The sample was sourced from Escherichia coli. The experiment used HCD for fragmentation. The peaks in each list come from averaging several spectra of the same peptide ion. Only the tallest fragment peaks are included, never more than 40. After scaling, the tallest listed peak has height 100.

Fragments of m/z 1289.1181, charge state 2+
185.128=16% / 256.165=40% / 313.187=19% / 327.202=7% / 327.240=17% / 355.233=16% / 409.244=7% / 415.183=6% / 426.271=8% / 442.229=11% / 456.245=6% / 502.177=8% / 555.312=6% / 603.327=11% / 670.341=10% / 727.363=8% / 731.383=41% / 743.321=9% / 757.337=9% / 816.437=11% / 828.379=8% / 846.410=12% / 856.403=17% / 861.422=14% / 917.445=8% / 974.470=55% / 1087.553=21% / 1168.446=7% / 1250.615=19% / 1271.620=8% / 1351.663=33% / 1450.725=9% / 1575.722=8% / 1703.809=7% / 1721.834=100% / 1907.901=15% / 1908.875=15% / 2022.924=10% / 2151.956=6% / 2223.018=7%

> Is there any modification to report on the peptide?
Yes, list propionamide on C11.

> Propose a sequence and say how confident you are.
IAAVAEDGEPC(pam)VTYIGADGAGHYVK
How sure: very high, 99%

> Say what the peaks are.
1721.834 = y16 | 974.470 = y10 | 731.383 = y7 | 256.165 = b3 | 1351.663 = y13 | 1087.553 = y11 | 313.187 = int. AAVA | 1250.615 = y12 | 856.403 = b9 | 327.240 = a4 | 355.233 = b4 | 185.128 = b2 | 1907.901 = y18 | 1908.875 = y18 13C | 861.422 = y16^2 | 846.410 = y8 | 603.327 = y5 | 2022.924 = y19 | 670.341 = b7 | 1450.725 = y14 | 727.363 = b8 | 917.445 = y9 | 426.271 = b5 | 409.244 = y3 | 1703.809 = y16-18 | 2223.018 = y21 | 555.312 = b6 | 2151.956 = y20 | 415.183 = int. VAED

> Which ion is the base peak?
The peak at m/z 1721.834 is y16: the last 16 residues (PCVTYIGADGAGHYVK), charge 1+.

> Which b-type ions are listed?
b2, b3, b4, b5, b6, b7, b8 and b9.